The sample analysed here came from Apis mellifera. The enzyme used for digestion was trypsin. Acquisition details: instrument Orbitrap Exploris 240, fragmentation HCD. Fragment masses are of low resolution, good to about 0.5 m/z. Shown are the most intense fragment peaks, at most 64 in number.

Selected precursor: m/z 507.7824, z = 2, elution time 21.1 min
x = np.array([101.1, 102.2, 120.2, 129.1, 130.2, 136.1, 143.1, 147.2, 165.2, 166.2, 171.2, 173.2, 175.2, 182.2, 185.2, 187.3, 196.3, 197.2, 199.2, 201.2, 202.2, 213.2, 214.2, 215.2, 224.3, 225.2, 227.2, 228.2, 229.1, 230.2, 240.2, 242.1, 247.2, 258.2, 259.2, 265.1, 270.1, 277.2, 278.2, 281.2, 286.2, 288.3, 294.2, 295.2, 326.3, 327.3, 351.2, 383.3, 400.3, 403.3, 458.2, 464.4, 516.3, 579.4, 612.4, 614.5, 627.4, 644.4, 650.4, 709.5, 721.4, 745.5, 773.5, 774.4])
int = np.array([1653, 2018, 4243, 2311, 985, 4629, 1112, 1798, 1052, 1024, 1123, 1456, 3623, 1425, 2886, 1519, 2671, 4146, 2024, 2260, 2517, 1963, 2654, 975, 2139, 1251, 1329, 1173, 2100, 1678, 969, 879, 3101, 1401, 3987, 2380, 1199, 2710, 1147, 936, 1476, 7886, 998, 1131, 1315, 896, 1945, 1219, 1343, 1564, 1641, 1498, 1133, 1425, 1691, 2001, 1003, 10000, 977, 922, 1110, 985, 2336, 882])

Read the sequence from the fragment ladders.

For the precursor at m/z 507.7824 in charge state 2+, the neutral mass is 1013.550 Da.

The y-ion series, read from the C-terminus, with a start of 19.018 (water plus a proton):
y1 175.2: +156.2 = R
y2 288.3: +113.1 = L/I
y3 403.3: +115.0 = D
y4 516.3: +113.0 = L/I
y5 644.4: +128.1 = K/Q
y6 773.5: +129.1 = E
Interval from the last y ion to the full peptide (MH+): 241.1 = tentatively K/Q + L/I, order unknown

b series | from N-terminus | start H+ (1.007):
b2 242.1: +241.1 = tentatively K/Q + L/I, order unknown
b? 612.4: +370.3 = residues not identified by this step
End of the b ladder to MH+ - H2O: 384.1 = residues not identified by this step

The steps fix (241.1 Da)E(K/Q)LDLR, where a mass stands for residues that they leave open. L = Leu or Ile.

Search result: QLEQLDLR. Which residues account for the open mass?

- QL: calculated 241.143, observed 241.1
The peptide's calculated mass is 1013.551 Da.

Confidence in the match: firm
Assigned peaks:
a1 101.1
y1 175.2
a2 214.2
b2-18 224.3
b2 242.1
y2 288.3
y3 403.3
y4 516.3
b5 612.4
y5 644.4
b6-18 709.5
y6 773.5
y6+i 774.4